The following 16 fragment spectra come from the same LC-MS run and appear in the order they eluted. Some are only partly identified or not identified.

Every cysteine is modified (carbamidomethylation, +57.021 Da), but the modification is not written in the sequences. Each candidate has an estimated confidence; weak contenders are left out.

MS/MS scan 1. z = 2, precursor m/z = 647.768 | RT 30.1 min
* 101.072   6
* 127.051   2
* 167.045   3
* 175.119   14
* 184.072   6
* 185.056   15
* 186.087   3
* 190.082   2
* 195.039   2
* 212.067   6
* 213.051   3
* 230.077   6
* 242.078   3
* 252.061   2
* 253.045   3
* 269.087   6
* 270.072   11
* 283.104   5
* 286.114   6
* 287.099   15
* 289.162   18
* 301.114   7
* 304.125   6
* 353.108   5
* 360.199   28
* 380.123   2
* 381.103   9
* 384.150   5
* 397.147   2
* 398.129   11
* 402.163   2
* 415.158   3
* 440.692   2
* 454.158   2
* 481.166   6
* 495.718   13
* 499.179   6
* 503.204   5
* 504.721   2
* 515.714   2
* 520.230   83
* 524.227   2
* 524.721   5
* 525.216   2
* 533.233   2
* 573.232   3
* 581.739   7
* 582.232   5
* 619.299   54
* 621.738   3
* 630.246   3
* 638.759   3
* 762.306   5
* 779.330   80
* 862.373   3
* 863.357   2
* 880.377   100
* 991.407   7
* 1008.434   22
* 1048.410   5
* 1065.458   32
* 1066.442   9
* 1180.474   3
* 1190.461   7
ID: NN(deam)GQTCVCANR (highly likely)
Modified residues: deamidation on N2
Monoisotopic mass: 1293.5190 Da
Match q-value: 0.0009
Explained peaks:
| m/z | ion |
|---|---|
| 175.119 | y1+ |
| 289.162 | y2+ |
| 360.199 | y3+ |
| 520.230 | y4+ |
| 619.299 | y5+ |
| 779.330 | y6+ |
| 880.377 | y7+ |
| 440.692 | y7++ |
| 1008.434 | y8+ |
| 504.721 | y8++ |
| 1065.458 | y9+ |
| 533.233 | y9++ |
| 1180.474 | y10+ |
| 230.077 | b2+ |
| 287.099 | b3+ |
| 415.158 | b4+ |
| 503.204 | y4-NH3+ |
| 762.306 | y6-NH3+ |
| 862.373 | y7-H2O+ |
| 863.357 | y7-NH3+ |
| 991.407 | y8-NH3+ |
| 495.718 | y8-H2O++ |
| 524.227 | y9-H2O++ |
| 524.721 | y9-NH3++ |
| 581.739 | y10-H2O++ |
| 582.232 | y10-NH3++ |
| 212.067 | b2-H2O+ |
| 213.051 | b2-NH3+ |
| 269.087 | b3-H2O+ |
| 270.072 | b3-NH3+ |
| 397.147 | b4-H2O+ |
| 398.129 | b4-NH3+ |
| 499.179 | b5-NH3+ |
| 638.759 | precursor-H2O++ |
| 186.087 | internal-GQ |
| 301.114 | internal-N(deam)GQ |
| 402.163 | internal-N(deam)GQT |
| 101.072 | imm. Q |

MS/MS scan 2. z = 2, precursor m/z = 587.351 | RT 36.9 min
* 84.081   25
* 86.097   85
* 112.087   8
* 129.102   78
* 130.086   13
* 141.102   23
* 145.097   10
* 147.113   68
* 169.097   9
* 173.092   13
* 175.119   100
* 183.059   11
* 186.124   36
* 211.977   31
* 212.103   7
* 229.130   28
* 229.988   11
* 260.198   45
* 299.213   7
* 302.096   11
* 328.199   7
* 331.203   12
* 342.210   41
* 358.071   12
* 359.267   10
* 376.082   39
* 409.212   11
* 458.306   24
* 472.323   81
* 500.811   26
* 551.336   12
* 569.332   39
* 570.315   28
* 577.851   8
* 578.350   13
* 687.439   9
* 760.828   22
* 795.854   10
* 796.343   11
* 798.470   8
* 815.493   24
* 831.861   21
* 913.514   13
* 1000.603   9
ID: ATGKQQSIVIK with an M+1 precursor (highly likely)
Modified residues: none
Monoisotopic mass: 1171.6925 Da
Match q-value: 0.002
Explained peaks:
| m/z | ion |
|---|---|
| 147.113 | y1+ |
| 260.198 | y2+ |
| 359.267 | y3+ |
| 687.439 | y6+ |
| 815.493 | y7+ |
| 1000.603 | y9+ |
| 500.811 | y9++ |
| 551.336 | y10++ |
| 173.092 | b2+ |
| 913.514 | b9+ |
| 129.102 | y1-H2O+ |
| 130.086 | y1-NH3+ |
| 798.470 | y7-NH3+ |
| 212.103 | b3-H2O+ |
| 145.097 | a2+ |
| 577.851 | precursor-H2O++ |
| 578.350 | precursor-NH3++ |
| 84.081 | imm. K-NH3 |
| 86.097 | imm. L/I |

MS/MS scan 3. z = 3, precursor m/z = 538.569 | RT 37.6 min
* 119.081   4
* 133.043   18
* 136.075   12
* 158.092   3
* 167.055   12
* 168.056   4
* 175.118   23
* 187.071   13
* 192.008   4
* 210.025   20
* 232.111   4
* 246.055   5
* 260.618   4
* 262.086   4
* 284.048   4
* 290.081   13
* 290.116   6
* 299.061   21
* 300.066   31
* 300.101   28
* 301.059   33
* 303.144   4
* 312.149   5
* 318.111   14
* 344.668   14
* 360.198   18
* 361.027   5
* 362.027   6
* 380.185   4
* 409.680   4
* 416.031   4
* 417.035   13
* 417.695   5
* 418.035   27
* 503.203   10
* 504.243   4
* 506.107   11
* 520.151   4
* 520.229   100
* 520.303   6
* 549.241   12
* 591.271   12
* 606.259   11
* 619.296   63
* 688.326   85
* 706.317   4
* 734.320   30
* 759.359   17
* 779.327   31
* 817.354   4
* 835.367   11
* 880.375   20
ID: YRNN(deam)GQTCVCANR (highly likely); or YRN(deam)NGQTCVCANR (less likely)
Positional isomers that this scan does not fully resolve.
Modified residues: deamidation on N4
Monoisotopic mass: 1612.6835 Da
Explained peaks, taking the likeliest candidate:
| m/z | ion |
|---|---|
| 175.118 | y1+ |
| 360.198 | y3+ |
| 520.229 | y4+ |
| 260.618 | y4++ |
| 619.296 | y5+ |
| 779.327 | y6+ |
| 880.375 | y7+ |
| 549.241 | b4+ |
| 606.259 | b5+ |
| 734.320 | b6+ |
| 835.367 | b7+ |
| 158.092 | y1-NH3+ |
| 503.203 | y4-NH3+ |
| 303.144 | b2-NH3+ |
| 817.354 | b7-H2O+ |
| 262.086 | internal-TC |
| 133.043 | imm. C(cam) |
| 136.075 | imm. Y |

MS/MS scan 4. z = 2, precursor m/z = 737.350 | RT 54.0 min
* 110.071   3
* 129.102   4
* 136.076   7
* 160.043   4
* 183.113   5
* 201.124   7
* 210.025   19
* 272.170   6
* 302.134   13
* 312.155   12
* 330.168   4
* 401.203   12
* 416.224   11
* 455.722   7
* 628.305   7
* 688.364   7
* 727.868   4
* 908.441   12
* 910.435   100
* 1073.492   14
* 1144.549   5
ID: VTEAYPANPN(deam)GSPR (almost certain)
Modified residues: deamidation on N10
Monoisotopic mass: 1472.6896 Da
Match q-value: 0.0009
Explained peaks:
| m/z | ion |
|---|---|
| 272.170 | y2+ |
| 416.224 | y4+ |
| 628.305 | y6+ |
| 910.435 | y9+ |
| 455.722 | y9++ |
| 1073.492 | y10+ |
| 1144.549 | y11+ |
| 201.124 | b2+ |
| 330.168 | b3+ |
| 401.203 | b4+ |
| 183.113 | b2-H2O+ |
| 312.155 | b3-H2O+ |
| 302.134 | internal-TEA |
| 136.076 | imm. Y |

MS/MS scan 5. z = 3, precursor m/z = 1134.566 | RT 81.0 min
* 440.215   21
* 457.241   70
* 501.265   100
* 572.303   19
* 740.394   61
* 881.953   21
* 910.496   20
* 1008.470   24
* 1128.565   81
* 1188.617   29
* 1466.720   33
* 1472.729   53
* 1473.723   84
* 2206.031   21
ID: QEKAPAADDVPVLQEQSKPAESAGDVPAAPEQK with an M+1 precursor (about even)
Explained peaks:
| m/z | ion |
|---|---|
| 501.265 | y4+ |
| 572.303 | y5+ |
| 740.394 | y7+ |
| 1466.720 | y15+ |
| 1188.617 | y23++ |
| 1472.729 | y29++ |
| 457.241 | b4+ |
| 440.215 | b4-NH3+ |
| 1008.470 | b10-NH3+ |
| 1128.565 | precursor-NH3+++ |

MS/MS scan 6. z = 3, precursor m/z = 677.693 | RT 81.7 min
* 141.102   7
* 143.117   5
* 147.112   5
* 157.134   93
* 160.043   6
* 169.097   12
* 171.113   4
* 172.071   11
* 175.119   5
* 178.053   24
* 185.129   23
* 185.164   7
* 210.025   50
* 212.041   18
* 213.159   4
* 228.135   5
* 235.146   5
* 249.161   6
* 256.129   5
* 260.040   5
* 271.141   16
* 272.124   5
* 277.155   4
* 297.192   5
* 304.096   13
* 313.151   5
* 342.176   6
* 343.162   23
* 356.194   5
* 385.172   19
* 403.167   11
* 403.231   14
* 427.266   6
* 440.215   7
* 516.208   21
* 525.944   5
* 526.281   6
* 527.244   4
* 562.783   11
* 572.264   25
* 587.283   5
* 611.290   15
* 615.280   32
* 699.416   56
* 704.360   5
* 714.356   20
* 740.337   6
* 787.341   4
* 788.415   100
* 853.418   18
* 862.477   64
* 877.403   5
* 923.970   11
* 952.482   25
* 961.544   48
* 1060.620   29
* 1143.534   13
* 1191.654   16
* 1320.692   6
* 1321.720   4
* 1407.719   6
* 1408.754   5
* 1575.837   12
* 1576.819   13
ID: AIN(deam)GVPASEMVVYPAKGQAK (highly likely)
Modified residues: deamidation on N3
Monoisotopic mass: 2030.0507 Da
Explained peaks:
| m/z | ion |
|---|---|
| 147.112 | y1+ |
| 403.231 | y4+ |
| 699.416 | y7+ |
| 862.477 | y8+ |
| 961.544 | y9+ |
| 1060.620 | y10+ |
| 1191.654 | y11+ |
| 1320.692 | y12+ |
| 1407.719 | y13+ |
| 704.360 | y13++ |
| 1575.837 | y15+ |
| 788.415 | y15++ |
| 923.970 | y18++ |
| 185.129 | b2+ |
| 157.134 | a2+ |
| 141.102 | internal-PA-CO |
| 169.097 | internal-PA |
| 256.129 | internal-PAS |
| 272.124 | internal-N(deam)GV |
| 297.192 | internal-PAK |
| 385.172 | internal-PASE |
| 516.208 | internal-PASEM |
| 615.280 | internal-PASEMV |

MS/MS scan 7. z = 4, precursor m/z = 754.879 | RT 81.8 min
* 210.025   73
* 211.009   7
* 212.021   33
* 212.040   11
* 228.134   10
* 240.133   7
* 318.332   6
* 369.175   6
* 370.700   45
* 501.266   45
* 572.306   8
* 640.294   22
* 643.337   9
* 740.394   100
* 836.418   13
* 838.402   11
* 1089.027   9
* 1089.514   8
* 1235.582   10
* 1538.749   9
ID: APAADDVPVLQEQSKPAESAGDVPAAPEQK with an M+1 precursor (highly likely)
Modified residues: none
Monoisotopic mass: 3014.4833 Da
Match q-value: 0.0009
Explained peaks:
| m/z | ion |
|---|---|
| 501.266 | y4+ |
| 572.306 | y5+ |
| 643.337 | y6+ |
| 740.394 | y7+ |
| 370.700 | y7++ |
| 240.133 | b3+ |
| 640.294 | b7+ |
| 836.418 | b9+ |
| 1089.027 | b22++ |
| 369.175 | internal-GDVP |

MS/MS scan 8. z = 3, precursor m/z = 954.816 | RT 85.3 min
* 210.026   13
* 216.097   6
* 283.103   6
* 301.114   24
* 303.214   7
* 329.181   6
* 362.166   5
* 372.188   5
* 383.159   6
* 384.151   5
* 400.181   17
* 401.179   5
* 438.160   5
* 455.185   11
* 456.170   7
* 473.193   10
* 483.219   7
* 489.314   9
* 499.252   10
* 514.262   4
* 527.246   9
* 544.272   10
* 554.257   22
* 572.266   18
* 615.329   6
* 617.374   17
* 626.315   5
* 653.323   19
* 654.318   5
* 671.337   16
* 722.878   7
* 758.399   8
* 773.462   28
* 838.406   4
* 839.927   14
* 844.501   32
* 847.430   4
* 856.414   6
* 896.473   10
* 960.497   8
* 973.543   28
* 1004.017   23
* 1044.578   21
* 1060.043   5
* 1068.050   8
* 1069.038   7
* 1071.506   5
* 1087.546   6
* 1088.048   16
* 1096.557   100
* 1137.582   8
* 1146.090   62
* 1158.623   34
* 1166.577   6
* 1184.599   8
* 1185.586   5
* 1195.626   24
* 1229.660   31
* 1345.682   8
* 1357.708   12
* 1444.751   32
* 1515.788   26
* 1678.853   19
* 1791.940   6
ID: ATN(deam)GQVVGQSQLYASQANAEAGVQSVKR (highly likely)
Modified residues: deamidation on N3
Monoisotopic mass: 2861.4268 Da
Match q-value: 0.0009
Explained peaks:
| m/z | ion |
|---|---|
| 303.214 | y2+ |
| 489.314 | y4+ |
| 617.374 | y5+ |
| 773.462 | y7+ |
| 844.501 | y8+ |
| 973.543 | y9+ |
| 1044.578 | y10+ |
| 1158.623 | y11+ |
| 1229.660 | y12+ |
| 615.329 | y12++ |
| 1357.708 | y13+ |
| 1444.751 | y14+ |
| 722.878 | y14++ |
| 1515.788 | y15+ |
| 758.399 | y15++ |
| 1678.853 | y16+ |
| 839.927 | y16++ |
| 1791.940 | y17+ |
| 896.473 | y17++ |
| 960.497 | y18++ |
| 1004.017 | y19++ |
| 1068.050 | y20++ |
| 1096.557 | y21++ |
| 1146.090 | y22++ |
| 1195.626 | y23++ |
| 1345.682 | y26++ |
| 572.266 | b6+ |
| 671.337 | b7+ |
| 856.414 | b9+ |
| 1071.506 | b11+ |
| 1184.599 | b12+ |
| 1087.546 | y21-H2O++ |
| 1088.048 | y21-NH3++ |
| 1137.582 | y22-NH3++ |
| 455.185 | b5-H2O+ |
| 456.170 | b5-NH3+ |
| 554.257 | b6-H2O+ |
| 653.323 | b7-H2O+ |
| 838.406 | b9-H2O+ |
| 1166.577 | b12-H2O+ |
| 544.272 | a6+ |
| 216.097 | internal-QS |
| 301.114 | internal-N(deam)GQ |
| 329.181 | internal-SQL |
| 372.188 | internal-VGQS |
| 400.181 | internal-N(deam)GQV |
| 401.179 | internal-GQSQ |

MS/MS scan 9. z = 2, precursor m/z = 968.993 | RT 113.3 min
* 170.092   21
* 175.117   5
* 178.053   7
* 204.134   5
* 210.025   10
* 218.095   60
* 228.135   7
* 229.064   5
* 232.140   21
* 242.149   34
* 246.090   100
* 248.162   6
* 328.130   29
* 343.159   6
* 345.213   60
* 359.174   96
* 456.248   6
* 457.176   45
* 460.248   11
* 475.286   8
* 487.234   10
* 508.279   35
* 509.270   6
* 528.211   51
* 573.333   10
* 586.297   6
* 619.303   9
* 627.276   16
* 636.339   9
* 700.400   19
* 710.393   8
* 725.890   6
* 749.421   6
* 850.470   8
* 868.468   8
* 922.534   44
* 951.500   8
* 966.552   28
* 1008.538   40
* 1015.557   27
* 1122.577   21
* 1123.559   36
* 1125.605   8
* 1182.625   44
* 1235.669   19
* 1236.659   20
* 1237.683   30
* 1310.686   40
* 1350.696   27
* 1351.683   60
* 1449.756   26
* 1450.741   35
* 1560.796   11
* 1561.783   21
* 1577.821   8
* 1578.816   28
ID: NMIQVDLN(deam)GTTLQYPTK (highly likely)
Modified residues: deamidation on N8
Monoisotopic mass: 1935.9612 Da
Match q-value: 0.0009
Explained peaks:
| m/z | ion |
|---|---|
| 248.162 | y2+ |
| 345.213 | y3+ |
| 508.279 | y4+ |
| 636.339 | y5+ |
| 749.421 | y6+ |
| 850.470 | y7+ |
| 951.500 | y8+ |
| 1008.538 | y9+ |
| 1123.559 | y10+ |
| 1236.659 | y11+ |
| 1351.683 | y12+ |
| 1450.741 | y13+ |
| 1578.816 | y14+ |
| 246.090 | b2+ |
| 359.174 | b3+ |
| 487.234 | b4+ |
| 586.297 | b5+ |
| 619.303 | y5-NH3+ |
| 1560.796 | y14-H2O+ |
| 1561.783 | y14-NH3+ |
| 229.064 | b2-NH3+ |
| 218.095 | a2+ |
| 228.135 | internal-QV |
| 242.149 | internal-IQ |
| 456.248 | internal-IQVD |

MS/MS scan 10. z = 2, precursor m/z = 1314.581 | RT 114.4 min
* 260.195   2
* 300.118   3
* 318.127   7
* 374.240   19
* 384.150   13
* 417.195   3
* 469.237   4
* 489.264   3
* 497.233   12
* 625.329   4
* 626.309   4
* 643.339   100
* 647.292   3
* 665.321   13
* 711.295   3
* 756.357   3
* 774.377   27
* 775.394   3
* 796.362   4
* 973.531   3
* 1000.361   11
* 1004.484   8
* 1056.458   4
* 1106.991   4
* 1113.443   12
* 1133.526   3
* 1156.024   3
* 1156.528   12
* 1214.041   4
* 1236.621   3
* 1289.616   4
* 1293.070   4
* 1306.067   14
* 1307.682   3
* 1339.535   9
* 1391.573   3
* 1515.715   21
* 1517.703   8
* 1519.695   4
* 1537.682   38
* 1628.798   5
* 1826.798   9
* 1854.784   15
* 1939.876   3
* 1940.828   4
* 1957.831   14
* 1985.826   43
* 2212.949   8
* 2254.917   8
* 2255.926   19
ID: TTDVTGNCELPEGVEMVMPGDNIK with a sodium ion in place of a proton (+21.982 Da); the site is not settled (highly likely)
Explained peaks:
| m/z | ion |
|---|---|
| 260.195 | y2+ |
| 374.240 | y3+ |
| 489.264 | y4+ |
| 643.339 | y6+ |
| 774.377 | y7+ |
| 1004.484 | y9+ |
| 1133.526 | y10+ |
| 1289.616 | y12+ |
| 1515.715 | y14+ |
| 1628.798 | y15+ |
| 1156.024 | y21++ |
| 318.127 | b3+ |
| 417.195 | b4+ |
| 1000.361 | b9+ |
| 1113.443 | b10+ |
| 1339.535 | b12+ |
| 1854.784 | b17+ |
| 1985.826 | b18+ |
| 2254.917 | b21+ |
| 625.329 | y6-H2O+ |
| 626.309 | y6-NH3+ |
| 756.357 | y7-H2O+ |
| 300.118 | b3-H2O+ |
| 1957.831 | a18+ |
| 1306.067 | precursor-NH3++ |
| 384.150 | internal-PGDN |
| 497.233 | internal-PGDNI |
| 2255.926 | b21+ M+1 |

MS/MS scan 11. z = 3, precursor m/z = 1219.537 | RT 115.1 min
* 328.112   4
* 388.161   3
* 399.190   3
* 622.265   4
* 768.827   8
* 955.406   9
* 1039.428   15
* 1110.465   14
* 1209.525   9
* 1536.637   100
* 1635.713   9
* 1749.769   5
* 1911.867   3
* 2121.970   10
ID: ASAAEDKATYCGSGFTQYLVPDDVAGCSLSEACR (about even)
Explained peaks:
| m/z | ion |
|---|---|
| 622.265 | y5+ |
| 1039.428 | y9+ |
| 1110.465 | y10+ |
| 1209.525 | y11+ |
| 1536.637 | y14+ |
| 768.827 | y14++ |
| 1635.713 | y15+ |
| 1911.867 | y17+ |
| 1749.769 | y32++ |
| 328.112 | internal-PDD |

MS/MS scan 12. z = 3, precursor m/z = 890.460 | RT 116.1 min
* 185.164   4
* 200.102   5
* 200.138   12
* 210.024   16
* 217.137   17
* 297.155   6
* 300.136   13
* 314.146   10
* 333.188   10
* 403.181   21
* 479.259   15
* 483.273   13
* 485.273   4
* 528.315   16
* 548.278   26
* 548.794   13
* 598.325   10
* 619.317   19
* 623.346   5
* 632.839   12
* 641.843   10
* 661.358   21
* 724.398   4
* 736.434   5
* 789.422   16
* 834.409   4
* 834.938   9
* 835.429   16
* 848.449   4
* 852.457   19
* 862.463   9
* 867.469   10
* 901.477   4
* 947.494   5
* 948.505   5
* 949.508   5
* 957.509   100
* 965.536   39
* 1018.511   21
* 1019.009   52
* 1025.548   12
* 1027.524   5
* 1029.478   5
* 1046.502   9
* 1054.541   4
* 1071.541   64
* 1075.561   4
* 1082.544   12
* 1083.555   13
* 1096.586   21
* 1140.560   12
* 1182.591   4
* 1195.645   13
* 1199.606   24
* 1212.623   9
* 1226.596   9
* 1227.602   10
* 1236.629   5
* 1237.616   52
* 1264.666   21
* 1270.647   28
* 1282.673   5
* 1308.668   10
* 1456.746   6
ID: LPTLGNQGALM(ox)VSVAQNPAQLSQTGR with an M+2 precursor (more likely than not); or LPTLGN(deam)QGALM(ox)VSVAQNPAQLSQTGR with an M+1 precursor (less likely)
A deamidated peptide is hard to tell from a heavier isotope of the unmodified one.
Explained peaks, taking the likeliest candidate:
| m/z | ion |
|---|---|
| 333.188 | y3+ |
| 548.278 | y5+ |
| 661.358 | y6+ |
| 789.422 | y7+ |
| 957.509 | y9+ |
| 479.259 | y9++ |
| 1071.541 | y10+ |
| 1199.606 | y11+ |
| 1270.647 | y12+ |
| 1456.746 | y14+ |
| 724.398 | b7+ |
| 852.457 | b9+ |
| 965.536 | b10+ |
| 1182.591 | y11-NH3+ |
| 1027.524 | y20-H2O++ |
| 835.429 | b9-NH3+ |
| 948.505 | b10-NH3+ |
| 200.102 | internal-AQ |
| 297.155 | internal-PAQ |
| 314.146 | internal-AQN |
| 949.508 | b10-NH3+ M+1 |

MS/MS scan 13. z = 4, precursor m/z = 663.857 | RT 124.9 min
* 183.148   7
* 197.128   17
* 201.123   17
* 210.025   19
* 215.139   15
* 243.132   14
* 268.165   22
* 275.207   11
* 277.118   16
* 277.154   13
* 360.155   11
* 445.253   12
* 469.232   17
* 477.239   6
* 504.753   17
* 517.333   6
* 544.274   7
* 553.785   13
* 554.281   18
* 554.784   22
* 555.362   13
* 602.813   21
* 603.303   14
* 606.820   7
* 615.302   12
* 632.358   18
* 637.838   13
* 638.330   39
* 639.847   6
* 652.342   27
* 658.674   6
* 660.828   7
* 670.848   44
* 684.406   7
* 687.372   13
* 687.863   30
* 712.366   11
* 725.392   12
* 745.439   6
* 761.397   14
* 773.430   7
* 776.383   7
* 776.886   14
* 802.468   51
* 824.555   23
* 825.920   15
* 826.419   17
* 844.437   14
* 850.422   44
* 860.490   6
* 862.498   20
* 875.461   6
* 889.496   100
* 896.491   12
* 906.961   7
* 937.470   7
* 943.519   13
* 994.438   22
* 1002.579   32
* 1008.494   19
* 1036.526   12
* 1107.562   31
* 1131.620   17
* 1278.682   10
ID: VPGNLN(deam)GHFVAPVAFEISGIDELKK (more likely than not); or VPGN(deam)LNGHFVAPVAFEISGIDELKK (less likely)
Positional isomers that this scan does not fully resolve.
Explained peaks, taking the likeliest candidate:
| m/z | ion |
|---|---|
| 275.207 | y2+ |
| 517.333 | y4+ |
| 632.358 | y5+ |
| 745.439 | y6+ |
| 802.468 | y7+ |
| 268.165 | y7+++ |
| 889.496 | y8+ |
| 445.253 | y8++ |
| 1002.579 | y9+ |
| 1131.620 | y10+ |
| 1278.682 | y11+ |
| 639.847 | y11++ |
| 773.430 | y14++ |
| 197.128 | b2+ |
| 937.470 | b9+ |
| 469.232 | b9++ |
| 1036.526 | b10+ |
| 1107.562 | b11+ |
| 554.281 | b11++ |
| 602.813 | b12++ |
| 652.342 | b13++ |
| 687.863 | b14++ |
| 761.397 | b15++ |
| 825.920 | b16++ |
| 201.123 | internal-IS |
| 215.139 | internal-EI-CO |
| 243.132 | internal-EI |
| 277.118 | internal-FE |
| 544.274 | internal-PVAFE |
| 554.784 | b11++ M+1 |
| 826.419 | b16++ M+1 |

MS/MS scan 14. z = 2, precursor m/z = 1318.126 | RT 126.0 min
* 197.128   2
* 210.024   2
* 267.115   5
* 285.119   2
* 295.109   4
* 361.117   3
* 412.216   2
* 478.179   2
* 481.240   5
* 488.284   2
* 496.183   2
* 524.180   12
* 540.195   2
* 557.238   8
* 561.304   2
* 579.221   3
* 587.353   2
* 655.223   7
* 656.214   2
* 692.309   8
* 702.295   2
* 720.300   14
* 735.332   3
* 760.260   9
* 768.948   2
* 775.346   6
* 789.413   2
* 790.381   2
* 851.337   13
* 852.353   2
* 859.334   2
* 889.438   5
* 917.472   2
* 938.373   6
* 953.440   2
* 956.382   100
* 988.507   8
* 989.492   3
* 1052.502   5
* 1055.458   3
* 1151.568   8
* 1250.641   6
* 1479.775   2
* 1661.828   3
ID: VVGFLASDGAAYVTGATVPVN(deam)GGMYMS (more likely than not)
Explained peaks:
| m/z | ion |
|---|---|
| 760.260 | y7+ |
| 859.334 | y8+ |
| 956.382 | y9+ |
| 1055.458 | y10+ |
| 587.353 | b6+ |
| 789.413 | b8+ |
| 917.472 | b10+ |
| 988.507 | b11+ |
| 1151.568 | b12+ |
| 1250.641 | b13+ |
| 938.373 | y9-H2O+ |
| 1661.828 | b18-H2O+ |
| 197.128 | internal-VP |
| 267.115 | internal-MY-CO |
| 295.109 | internal-MY |
| 361.117 | internal-N(deam)GGM |
| 557.238 | internal-PVN(deam)GGM |

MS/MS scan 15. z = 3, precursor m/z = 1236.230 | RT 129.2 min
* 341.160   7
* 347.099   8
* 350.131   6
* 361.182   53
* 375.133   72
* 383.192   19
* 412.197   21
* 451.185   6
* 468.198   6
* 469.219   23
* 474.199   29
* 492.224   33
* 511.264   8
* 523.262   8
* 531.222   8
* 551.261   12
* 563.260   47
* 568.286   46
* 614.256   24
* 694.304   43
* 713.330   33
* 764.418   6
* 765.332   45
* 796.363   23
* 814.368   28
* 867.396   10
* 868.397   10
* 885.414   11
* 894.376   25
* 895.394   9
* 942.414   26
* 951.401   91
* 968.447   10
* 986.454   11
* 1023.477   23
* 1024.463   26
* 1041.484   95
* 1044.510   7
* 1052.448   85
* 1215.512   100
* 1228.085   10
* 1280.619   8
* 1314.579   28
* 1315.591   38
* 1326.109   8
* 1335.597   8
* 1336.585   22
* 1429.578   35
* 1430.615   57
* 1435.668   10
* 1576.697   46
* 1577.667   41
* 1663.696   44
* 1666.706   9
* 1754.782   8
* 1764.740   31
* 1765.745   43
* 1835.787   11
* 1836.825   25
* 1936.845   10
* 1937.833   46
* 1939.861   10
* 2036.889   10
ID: DQMVGPWQVP(ox)VADCAVTATSFDVYTGEAMAMGER with an M+1 precursor (highly likely)
Modified residues: oxidation on P10
Monoisotopic mass: 3704.6255 Da
Explained peaks:
| m/z | ion |
|---|---|
| 361.182 | y3+ |
| 492.224 | y4+ |
| 563.260 | y5+ |
| 694.304 | y6+ |
| 765.332 | y7+ |
| 894.376 | y8+ |
| 951.401 | y9+ |
| 1052.448 | y10+ |
| 1215.512 | y11+ |
| 1314.579 | y12+ |
| 1576.697 | y14+ |
| 1663.696 | y15+ |
| 1764.740 | y16+ |
| 1835.787 | y17+ |
| 1936.845 | y18+ |
| 375.133 | b3+ |
| 474.199 | b4+ |
| 531.222 | b5+ |
| 814.368 | b7+ |
| 942.414 | b8+ |
| 1041.484 | b9+ |
| 1023.477 | b9-H2O+ |
| 1024.463 | b9-NH3+ |
| 341.160 | internal-GPW |
| 347.099 | internal-ADC |
| 350.131 | internal-SFD |
| 412.197 | internal-PWQ |
| 451.185 | internal-TSFD |
| 469.219 | internal-GPWQ |
| 511.264 | internal-PWQV |
| 1315.591 | y12+ M+1 |
| 1765.745 | y16+ M+1 |
| 1937.833 | y18+ M+1 |

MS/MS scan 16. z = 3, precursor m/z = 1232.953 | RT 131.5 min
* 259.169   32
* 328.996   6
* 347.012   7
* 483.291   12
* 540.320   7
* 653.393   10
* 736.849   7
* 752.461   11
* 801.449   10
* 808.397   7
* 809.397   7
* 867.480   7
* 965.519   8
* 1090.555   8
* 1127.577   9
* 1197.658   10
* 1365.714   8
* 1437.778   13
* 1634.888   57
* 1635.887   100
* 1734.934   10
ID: QLIQGLVDCGCQVSDVGMVPTPVLYYAANVLEGK with an M+3 precursor (about even)
Explained peaks:
| m/z | ion |
|---|---|
| 801.449 | y8+ |
| 1127.577 | y10+ |
| 1634.888 | y15+ |
| 483.291 | b4+ |
| 540.320 | b5+ |
| 653.393 | b6+ |
| 752.461 | b7+ |
| 867.480 | b8+ |
| 1635.887 | y15+ M+1 |

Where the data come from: Material from Pseudomonas aeruginosa PAO1 was analysed. The study asks how Pseudomonas aeruginosa changes its proteome when it senses siderophores made by other microbes (xenosiderophores). PAO1 was grown under iron starvation with or without different xenosiderophores, and cell lysates were analysed by shotgun proteomics in biological triplicates. Sample conditions: strain: PAO1; material: cell lysate; medium: iron-starvation medium. Digestion protease: trypsin. Data were collected on Q Exactive.